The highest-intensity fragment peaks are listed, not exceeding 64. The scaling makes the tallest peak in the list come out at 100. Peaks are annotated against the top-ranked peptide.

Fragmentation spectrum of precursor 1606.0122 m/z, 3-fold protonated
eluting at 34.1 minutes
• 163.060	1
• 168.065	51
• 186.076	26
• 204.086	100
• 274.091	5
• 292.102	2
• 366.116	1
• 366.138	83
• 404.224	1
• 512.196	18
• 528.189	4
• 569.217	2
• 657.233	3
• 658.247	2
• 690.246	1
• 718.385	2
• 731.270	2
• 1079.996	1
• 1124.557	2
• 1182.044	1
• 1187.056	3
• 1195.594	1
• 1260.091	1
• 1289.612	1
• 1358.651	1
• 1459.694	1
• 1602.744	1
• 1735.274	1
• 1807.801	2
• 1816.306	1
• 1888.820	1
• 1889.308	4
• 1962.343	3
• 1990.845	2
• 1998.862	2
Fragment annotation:
404.22: y4
718.39: y7 +SNL
1124.56: y10 +C(cam)FV
1195.59: y11 +A
1358.65: y12 +Y
1459.69: y13 +T
168.07: HexNAc-2H2O
186.08: HexNAc-H2O
204.09: HexNAc
366.14: HexHexNAc
512.20: HexHexNAcFuc
528.19: Hex2HexNAc
1187.06: Y1^2
1260.09: Y1+Fuc^2
Leading candidate: ITPNNNGTYAC(cam)FVSNLATGR carrying about 2645 Da of N-glycan of unsettled composition, taking the precursor as the M+1 isotope peak
Reliability: 0.90
Neutral mass: 4815.015 Da

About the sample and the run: Digested with trypsin. Fragmentation = HCD.